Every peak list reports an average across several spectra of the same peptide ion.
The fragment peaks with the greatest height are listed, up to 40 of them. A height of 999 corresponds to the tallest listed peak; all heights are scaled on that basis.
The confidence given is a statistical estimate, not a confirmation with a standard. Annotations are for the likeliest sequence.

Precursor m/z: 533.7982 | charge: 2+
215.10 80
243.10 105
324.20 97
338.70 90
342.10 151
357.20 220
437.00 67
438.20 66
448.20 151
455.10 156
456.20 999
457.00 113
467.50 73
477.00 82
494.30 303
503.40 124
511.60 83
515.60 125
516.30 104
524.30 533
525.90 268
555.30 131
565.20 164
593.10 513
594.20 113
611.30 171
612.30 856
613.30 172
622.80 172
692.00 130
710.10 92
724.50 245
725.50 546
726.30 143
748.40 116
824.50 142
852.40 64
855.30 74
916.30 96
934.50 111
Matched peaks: y3 +SHN 357.20 | y4 +V 456.20 | y5 +V 555.30 | y6 +G 612.30 | y7 +L 725.50 | y8 +V 824.50 | b2 +EL 243.10 | b3 +V 342.10 | b4 +L 455.10 | b6 +GV 611.30 | b9 +VSH 934.50 | b3-H2O 324.20 | b5-H2O 494.30 | a2 215.10 | precursor-H2O^2 524.30 | y6 M+1 613.30
Top candidate: ELVLGVVSHN
ID confidence: 99%
Mods: none | Share of listed intensity explained: 59% | From protein: Chaperone protein ClpB (clpB, P63284) | Protein positions: 739-748

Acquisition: The sample under study is from Escherichia coli. Precursors were fragmented using CID. Fragments were measured at unit resolution, so match them within 0.5 m/z.